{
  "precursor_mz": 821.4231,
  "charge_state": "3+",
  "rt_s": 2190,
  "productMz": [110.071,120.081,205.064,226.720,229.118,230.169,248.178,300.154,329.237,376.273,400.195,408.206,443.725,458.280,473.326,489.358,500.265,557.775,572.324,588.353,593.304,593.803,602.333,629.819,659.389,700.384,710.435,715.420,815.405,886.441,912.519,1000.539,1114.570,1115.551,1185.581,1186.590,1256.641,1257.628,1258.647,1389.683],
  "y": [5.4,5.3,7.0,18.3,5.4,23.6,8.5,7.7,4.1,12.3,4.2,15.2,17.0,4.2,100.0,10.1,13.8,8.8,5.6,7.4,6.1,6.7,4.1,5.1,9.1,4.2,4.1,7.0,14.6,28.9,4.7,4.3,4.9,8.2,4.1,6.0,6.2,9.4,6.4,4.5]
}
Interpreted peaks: y1 +K[+229.1629] (376.273), y2 +P (473.326), y3 +D (588.353), y4 +A (659.389), b1 +[+229.1629]-V (329.237), b2 +E (458.280), b3 +N (572.324), b4 +Q (700.384), b5 +D (815.405), b6 +A (886.441), b9 +IDA (1185.581), b10 +A (1256.641), y7-CH4SO (912.519), internal GM[+15.9949] (205.064), internal ID (229.118), internal DAI (300.154), cleaved tag (230.169), b10 isotope (1257.628), b10 2nd isotope (1258.647)
Ranking:
1. [+229.1629]-VENQDAIDAAMVGM[+15.9949]LADPK[+229.1629] (prob. 60%)
2. [+229.1629]-VENQDAIDAAM[+15.9949]VGMLADPK[+229.1629] (prob. 35%)
The site of the modification is ambiguous.
Measured neutral mass: 2461.247 Da

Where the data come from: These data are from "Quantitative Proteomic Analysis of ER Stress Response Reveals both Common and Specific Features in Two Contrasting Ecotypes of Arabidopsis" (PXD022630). In terms of species, the sample is from Arabidopsis thaliana. The study compares the proteome response to endoplasmic reticulum stress, induced by tunicamycin, in seedlings of two Arabidopsis ecotypes (Col and Ler) differing in stress sensitivity, with a bzip28 bzip60 double mutant in the Col background as a further control. Untreated and treated seedlings were analysed in three biological replicates using TMT isobaric labelling, so each run holds a mix of conditions. Recorded for this sample: material: whole seedlings. Enzyme: trypsin. The fragmentation method was HCD, and the measurements were made on Q Exactive.